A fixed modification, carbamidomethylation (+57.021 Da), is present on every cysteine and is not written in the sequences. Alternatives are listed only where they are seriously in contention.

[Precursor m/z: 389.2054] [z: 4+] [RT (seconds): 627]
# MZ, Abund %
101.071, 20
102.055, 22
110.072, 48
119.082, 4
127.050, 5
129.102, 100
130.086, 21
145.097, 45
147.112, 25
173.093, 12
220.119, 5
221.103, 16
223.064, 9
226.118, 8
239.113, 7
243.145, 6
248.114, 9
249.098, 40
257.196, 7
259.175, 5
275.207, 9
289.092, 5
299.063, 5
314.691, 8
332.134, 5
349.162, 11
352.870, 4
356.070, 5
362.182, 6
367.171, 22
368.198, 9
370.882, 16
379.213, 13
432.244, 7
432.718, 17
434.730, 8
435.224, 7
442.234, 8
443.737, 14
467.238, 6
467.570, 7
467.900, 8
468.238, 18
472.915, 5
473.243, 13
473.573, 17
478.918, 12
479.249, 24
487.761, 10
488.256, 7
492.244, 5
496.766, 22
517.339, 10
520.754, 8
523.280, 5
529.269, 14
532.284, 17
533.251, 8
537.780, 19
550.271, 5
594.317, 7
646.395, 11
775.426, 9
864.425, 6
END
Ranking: {"TQHIGNQEENKKK": "99%"}
Modified residues: none
Molecular formula: C64H108N22O23
Calculated mass: 1552.7958 Da
Share of listed intensity explained: 47%
Cleavages seen: 8 of 12
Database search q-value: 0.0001
Stretches of unproven order: T1-Q2, G5-Q7, N10-K11
Matched peaks: y1+ 147.112; y2+ 275.207; y4+ 517.339; y4++ 259.175; y5+ 646.395; y6+ 775.426; y9++ 537.780; y10++ 594.317; y11+++ 442.234; b3+ 367.171; y1-H2O+ 129.102; y1-NH3+ 130.086; y2-H2O+ 257.196; y5-H2O++ 314.691; y6-H2O++ 379.213; y7-NH3++ 443.737; y9-NH3++ 529.269; b3-H2O+ 349.162; Imm-Q 101.071; Imm-E 102.055; Imm-H 110.072

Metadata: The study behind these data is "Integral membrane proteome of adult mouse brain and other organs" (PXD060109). Sample organism: Mus musculus. Sample conditions: genotype: wild type; material: intestine; extract: integral membrane fraction (carbonate-extracted); time: adult. Enzymatic digestion was performed using trypsin.